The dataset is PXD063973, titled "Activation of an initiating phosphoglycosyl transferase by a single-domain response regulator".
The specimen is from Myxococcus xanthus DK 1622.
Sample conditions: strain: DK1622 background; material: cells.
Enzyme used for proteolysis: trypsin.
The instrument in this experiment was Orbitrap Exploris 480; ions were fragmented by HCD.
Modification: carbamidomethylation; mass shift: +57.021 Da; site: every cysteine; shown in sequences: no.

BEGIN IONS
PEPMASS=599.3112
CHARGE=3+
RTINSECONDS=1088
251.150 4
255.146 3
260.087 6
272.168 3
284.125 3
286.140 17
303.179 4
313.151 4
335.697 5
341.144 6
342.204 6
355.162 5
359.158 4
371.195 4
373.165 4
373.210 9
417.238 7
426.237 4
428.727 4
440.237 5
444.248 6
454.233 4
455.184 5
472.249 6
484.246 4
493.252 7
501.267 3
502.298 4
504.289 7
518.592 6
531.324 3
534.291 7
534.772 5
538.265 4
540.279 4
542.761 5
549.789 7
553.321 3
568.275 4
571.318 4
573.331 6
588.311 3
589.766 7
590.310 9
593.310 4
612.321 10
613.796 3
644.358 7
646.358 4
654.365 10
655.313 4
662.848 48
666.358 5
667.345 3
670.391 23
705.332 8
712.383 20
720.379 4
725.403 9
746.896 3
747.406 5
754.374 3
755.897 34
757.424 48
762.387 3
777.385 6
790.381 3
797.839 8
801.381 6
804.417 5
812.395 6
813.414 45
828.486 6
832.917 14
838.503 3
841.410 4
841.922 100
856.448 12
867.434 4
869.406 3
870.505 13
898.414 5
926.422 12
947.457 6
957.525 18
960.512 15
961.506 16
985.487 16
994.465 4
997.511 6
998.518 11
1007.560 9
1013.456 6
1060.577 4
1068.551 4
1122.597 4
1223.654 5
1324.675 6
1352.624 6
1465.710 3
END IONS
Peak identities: 502.298 is y(5) | 573.331 is y(6) | 670.391 is y(7) | 335.697 is y(7)^2 | 757.424 is y(8) | 870.505 is y(9) | 1007.560 is y(10) | 504.289 is y(10)^2 | 1122.597 is y(11) | 1223.654 is y(12) | 612.321 is y(12)^2 | 1324.675 is y(13) | 662.848 is y(13)^2 | 712.383 is y(14)^2 | 755.897 is y(15)^2 | 813.414 is y(16)^2 | 841.922 is y(17)^2 | 286.140 is b(3) | 373.165 is b(4) | 472.249 is b(5) | 926.422 is b(9) | 1465.710 is b(15) | 746.896 is y(15)-H2O^2 | 804.417 is y(16)-H2O^2 | 832.917 is y(17)-H2O^2 | 355.162 is b(4)-H2O | 454.233 is b(5)-H2O | 444.248 is a(5) | 593.310 is prec-H2O^3 | 251.150 is int(HI) | 260.087 is int(GDS) | 313.151 is int(SPAG) | 359.158 is int(GDSV)
Best candidate: LGDSVTTDHISPAGNIAK 0.99
Mods: none; Elemental formula: C76H126N22O28; Mass error: +0.3 ppm; Matched intensity: 55%; Cleavages seen: 14 of 17; Protein's organism: Myxococcus xanthus; Termini: one end was not made by the enzyme